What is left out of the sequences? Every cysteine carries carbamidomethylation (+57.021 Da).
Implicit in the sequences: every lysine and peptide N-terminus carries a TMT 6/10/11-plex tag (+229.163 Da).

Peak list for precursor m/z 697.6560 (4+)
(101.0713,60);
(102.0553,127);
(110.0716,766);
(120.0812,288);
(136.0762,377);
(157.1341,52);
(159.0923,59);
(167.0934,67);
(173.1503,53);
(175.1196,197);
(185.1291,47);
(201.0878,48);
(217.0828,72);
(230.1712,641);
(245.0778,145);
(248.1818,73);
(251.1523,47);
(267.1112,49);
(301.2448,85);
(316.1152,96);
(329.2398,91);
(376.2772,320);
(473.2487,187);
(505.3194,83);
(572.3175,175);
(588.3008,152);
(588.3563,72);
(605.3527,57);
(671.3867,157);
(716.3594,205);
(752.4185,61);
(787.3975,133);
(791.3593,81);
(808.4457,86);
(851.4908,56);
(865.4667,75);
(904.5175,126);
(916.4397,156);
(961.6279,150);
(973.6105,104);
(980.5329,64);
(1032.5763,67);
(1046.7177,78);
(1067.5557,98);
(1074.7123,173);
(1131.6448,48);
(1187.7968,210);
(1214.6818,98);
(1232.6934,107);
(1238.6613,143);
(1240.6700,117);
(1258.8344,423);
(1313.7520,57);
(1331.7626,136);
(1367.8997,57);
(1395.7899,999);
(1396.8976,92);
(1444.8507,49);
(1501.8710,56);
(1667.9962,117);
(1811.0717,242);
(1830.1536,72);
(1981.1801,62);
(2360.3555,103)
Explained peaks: 110.0716 immonium H; 230.1712 whole tag; 1258.8344 b7; 120.0812 immonium F; 1187.7968 b6; 175.1196 y1; 473.2487 y4; 572.3175 y5; 1074.7123 b5; 671.3867 y6; 961.6279 b4; 1214.6818 y20-NH3²⁺; 808.4457 y7; 1046.7177 a5; 865.4667 y8
First choice: LKFNLLAHLADDLGHVVPNSR
Reliability: 0.99
Modifications: only the fixed ones
Molecular formula: C121[13C]8H209N33[15N]2O33
Calculated monoisotopic mass: 2786.5961 Da
Precursor mass error: -0.4 ppm
Intensity explained: 39%
Protein match: Large ribosomal subunit protein mL50 (MRPL50, Q8N5N7)
Residues: 96-116
Taxon: Homo sapiens
Order taken from the database: L1-N4, H8-L13, P18-S20

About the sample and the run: Taxonomy: Homo sapiens. Sample details: strain: iPSC line with NKX2-1 GFP and SFTPC tdTomato reporters; material: iPSC-derived alveolar epithelial type 2 cells; genotype: doxycycline-inducible KRAS G12D in AAVS1; extract: whole proteome; tmt mix: doxycycline vs vehicle. Proteins were digested with trypsin. Recorded on Q Exactive HF-X. Where isotope peaks gave a fragment's charge, it was converted to its singly charged m/z.